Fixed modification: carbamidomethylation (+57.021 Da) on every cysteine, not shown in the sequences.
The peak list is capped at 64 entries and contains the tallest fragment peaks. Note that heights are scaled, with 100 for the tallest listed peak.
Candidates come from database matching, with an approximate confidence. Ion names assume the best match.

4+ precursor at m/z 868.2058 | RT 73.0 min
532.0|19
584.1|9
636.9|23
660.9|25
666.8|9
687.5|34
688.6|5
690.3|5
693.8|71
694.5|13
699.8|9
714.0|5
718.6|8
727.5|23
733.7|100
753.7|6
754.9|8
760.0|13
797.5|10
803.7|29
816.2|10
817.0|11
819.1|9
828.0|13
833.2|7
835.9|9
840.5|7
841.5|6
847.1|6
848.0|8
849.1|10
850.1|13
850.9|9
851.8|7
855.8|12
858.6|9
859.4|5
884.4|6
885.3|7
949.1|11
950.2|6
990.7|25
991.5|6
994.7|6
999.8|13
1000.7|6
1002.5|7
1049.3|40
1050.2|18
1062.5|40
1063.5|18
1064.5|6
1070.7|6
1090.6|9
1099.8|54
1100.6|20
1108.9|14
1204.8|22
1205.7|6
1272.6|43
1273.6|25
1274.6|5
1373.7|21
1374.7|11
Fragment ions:
687.5 y6
1062.5 y9
532.0 y9^2+
1272.6 y11
636.9 y11^2+
1373.7 y12
828.0 b16^2+
949.1 b18^2+
999.8 b19^2+
666.8 b19^3+
1049.3 b20^2+
699.8 b20^3+
1099.8 b21^2+
733.7 b21^3+
1204.8 b23^2+
803.7 b23^3+
835.9 b24^3+
1108.9 b31^3+
819.1 b16-H2O^2+
990.7 b19-H2O^2+
1090.6 b21-H2O^2+
688.6 y6 isotope
1063.5 y9 isotope
1273.6 y11 isotope
1374.7 y12 isotope
Potential peptides:
  RQPAGPKPGFMVEGTTIETVTPIPYDVVNDLK - 90%
Monoisotopic mass: 3468.7963 Da | Precursor error: -0.6 ppm | Observed mass: 3468.794 Da | Residues whose order the peaks leave open: R1-T16, I17-E18, P22-I23, Y25-D26, V27-L31

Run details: Enzyme used for proteolysis: trypsin. MS2 fragmentation method: CID. The fragment scans are low resolution (about ±0.5 m/z).